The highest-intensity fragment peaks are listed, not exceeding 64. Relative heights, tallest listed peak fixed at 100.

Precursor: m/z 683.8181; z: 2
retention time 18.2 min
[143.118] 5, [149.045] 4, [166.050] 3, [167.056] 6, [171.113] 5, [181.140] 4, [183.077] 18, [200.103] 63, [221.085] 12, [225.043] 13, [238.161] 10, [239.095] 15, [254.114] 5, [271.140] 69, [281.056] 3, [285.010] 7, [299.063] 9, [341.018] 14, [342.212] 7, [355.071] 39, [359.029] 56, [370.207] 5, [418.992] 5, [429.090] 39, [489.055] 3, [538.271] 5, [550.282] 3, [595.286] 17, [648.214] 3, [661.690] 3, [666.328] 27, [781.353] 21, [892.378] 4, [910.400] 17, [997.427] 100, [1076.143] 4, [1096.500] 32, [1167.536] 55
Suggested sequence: AQAVSEDAGGNEGR(+6) 0.99
Elemental formula: C46[13C]6H85N19O24
Monoisotopic mass: 1365.6216 Da
Precursor error: +0.0 ppm
Intensity explained: 66%
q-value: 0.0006
Protein match: Eukaryotic translation initiation factor 3 subunit B (EIF3B, P55884)
Organism: Homo sapiens
Observed mass: 1365.622 Da
Peak labels: 181.14 = y1 | 238.16 = y2 | 538.27 = y5 | 595.29 = y6 | 666.33 = y7 | 781.35 = y8 | 910.40 = y9 | 997.43 = y10 | 1096.50 = y11 | 1167.54 = y12 | 200.10 = b2 | 271.14 = b3 | 370.21 = b4 | 892.38 = y9-H2O | 183.08 = b2-NH3 | 254.11 = b3-NH3 | 342.21 = a4 | 143.12 = internal-AV-CO | 171.11 = internal-AV

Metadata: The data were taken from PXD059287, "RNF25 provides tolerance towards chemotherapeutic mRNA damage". The biological material was derived from Homo sapiens. Sample conditions: strain: HAP1; material: cells; dose: 5 µM; time: 4 hours; extract: diGly (ubiquitin remnant) peptide enrichment. Proteolytic enzyme: trypsin. The mass spectrometer used was Q Exactive Plus, with HCD as the fragmentation method.